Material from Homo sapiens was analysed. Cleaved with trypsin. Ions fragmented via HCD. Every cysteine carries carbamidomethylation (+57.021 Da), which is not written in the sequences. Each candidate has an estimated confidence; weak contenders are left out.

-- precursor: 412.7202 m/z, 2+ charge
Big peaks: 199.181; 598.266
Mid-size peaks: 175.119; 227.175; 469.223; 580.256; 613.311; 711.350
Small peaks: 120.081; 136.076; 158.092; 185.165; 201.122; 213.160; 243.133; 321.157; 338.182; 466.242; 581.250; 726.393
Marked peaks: 175.12 [y1]; 338.18 [y2]; 469.22 [y3]; 598.27 [y4]; 711.35 [y5]; 227.18 [b2]; 158.09 [y1-NH3]; 321.16 [y2-NH3]; 580.26 [y4-H2O]; 199.18 [a2]; 243.13 [internal IE]; 136.08 [imm(Y)]
Call: IIEMYR
Confidence: 0.75
Alternative assignments: LLEMYR (confidence 0.20)
The sequence fits with Ile and with Leu.
Neutral mass: 823.426 Da